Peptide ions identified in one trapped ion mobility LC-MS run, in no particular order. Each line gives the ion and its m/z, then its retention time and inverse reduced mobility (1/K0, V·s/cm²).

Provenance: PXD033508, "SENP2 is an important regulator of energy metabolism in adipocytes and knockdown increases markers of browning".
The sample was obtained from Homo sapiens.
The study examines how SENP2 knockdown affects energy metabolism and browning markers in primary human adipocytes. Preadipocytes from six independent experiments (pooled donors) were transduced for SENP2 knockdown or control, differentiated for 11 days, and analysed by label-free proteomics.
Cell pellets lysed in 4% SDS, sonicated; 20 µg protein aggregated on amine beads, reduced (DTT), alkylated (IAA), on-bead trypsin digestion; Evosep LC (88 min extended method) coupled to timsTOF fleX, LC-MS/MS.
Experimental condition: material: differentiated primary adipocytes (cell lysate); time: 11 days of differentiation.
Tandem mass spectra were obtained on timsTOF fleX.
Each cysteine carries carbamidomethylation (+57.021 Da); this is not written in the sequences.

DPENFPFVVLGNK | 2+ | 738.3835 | 60.4 min | 0.942
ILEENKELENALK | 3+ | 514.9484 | 28.8 min | 0.792
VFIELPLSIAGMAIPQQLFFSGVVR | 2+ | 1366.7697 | 80.9 min | 1.378
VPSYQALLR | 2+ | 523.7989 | 35.7 min | 0.836
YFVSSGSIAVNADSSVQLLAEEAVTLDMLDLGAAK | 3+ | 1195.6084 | 80.5 min | 1.291
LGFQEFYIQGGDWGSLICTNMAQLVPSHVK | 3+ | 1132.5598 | 79.4 min | 1.064
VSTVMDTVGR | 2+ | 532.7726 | 13.4 min | 0.828
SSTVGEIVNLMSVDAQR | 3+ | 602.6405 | 63.7 min | 0.840
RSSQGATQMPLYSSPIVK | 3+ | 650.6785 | 27.8 min | 0.847
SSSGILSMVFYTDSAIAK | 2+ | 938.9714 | 75.9 min | 1.120
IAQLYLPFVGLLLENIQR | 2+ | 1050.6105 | 81.1 min | 1.202
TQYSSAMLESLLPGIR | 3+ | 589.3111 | 69.9 min | 0.859
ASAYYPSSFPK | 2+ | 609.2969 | 26.0 min | 0.898
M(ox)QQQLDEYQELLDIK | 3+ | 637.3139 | 54.8 min | 0.860
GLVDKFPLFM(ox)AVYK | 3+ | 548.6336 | 62.0 min | 0.761
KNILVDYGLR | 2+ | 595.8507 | 30.7 min | 0.904
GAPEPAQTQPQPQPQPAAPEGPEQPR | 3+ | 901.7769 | 11.7 min | 0.934
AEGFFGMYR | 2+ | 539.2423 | 44.8 min | 0.843
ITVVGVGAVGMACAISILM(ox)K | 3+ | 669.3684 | 79.8 min | 0.933
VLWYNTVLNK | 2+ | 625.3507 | 47.2 min | 0.924
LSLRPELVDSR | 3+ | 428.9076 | 25.6 min | 0.760
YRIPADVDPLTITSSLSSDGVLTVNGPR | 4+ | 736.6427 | 68.4 min | 0.912
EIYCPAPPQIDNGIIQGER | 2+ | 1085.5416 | 40.4 min | 1.172
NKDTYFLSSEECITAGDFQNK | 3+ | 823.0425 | 41.6 min | 0.927
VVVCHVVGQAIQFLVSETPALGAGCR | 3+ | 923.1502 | 79.5 min | 0.988
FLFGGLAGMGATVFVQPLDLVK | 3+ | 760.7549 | 80.4 min | 1.008
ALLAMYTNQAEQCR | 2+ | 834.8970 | 33.3 min | 1.029
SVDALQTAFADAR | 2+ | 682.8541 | 41.5 min | 0.944
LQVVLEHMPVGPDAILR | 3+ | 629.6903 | 53.4 min | 0.808
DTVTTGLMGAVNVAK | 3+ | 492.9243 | 40.7 min | 0.800